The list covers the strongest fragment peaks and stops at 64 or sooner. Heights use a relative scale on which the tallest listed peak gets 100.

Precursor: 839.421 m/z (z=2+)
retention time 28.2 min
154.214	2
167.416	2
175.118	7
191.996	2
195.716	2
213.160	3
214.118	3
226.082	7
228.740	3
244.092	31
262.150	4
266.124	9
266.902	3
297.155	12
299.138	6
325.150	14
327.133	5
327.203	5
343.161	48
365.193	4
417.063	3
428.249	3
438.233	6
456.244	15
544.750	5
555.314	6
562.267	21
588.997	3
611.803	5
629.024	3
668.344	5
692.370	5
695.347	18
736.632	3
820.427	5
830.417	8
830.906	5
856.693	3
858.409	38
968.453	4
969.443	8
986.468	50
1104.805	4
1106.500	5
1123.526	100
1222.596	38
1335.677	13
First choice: ENVLVHQYGFQTSR (prob. 99%)
Modifications: none; Protein's organism: Flavobacterium johnsoniae; Residues the ladder does not order: E1-N2, G9-T12
Identified fragments: {"1123.526": "y9", "986.468": "y8", "343.161": "b3", "1222.596": "y10", "858.409": "y7", "244.092": "b2", "562.267": "y9++", "695.347": "y6", "456.244": "b4", "325.150": "b3-H2O", "1335.677": "y11", "266.124": "internal HQ", "830.417": "precursor-H2O++", "969.443": "y8-NH3", "175.118": "y1", "226.082": "b2-H2O", "438.233": "b4-H2O", "555.314": "b5", "830.906": "precursor-NH3++", "820.427": "b7", "327.203": "internal NVL", "1106.500": "y9-NH3", "692.370": "b6", "668.344": "y11++", "611.803": "y10++", "262.150": "y2", "365.193": "internal VHQ", "968.453": "y8-H2O", "428.249": "a4", "214.118": "internal NV", "213.160": "internal VL"}

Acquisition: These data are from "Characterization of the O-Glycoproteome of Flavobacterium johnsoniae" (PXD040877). Organism(s): Flavobacterium johnsoniae UW101. Experimental condition: strain: UW101; extract: SDS-PAGE gel bands, trypsin digest. Digestion was done with trypsin. The peptides were measured on Orbitrap Fusion Lumos.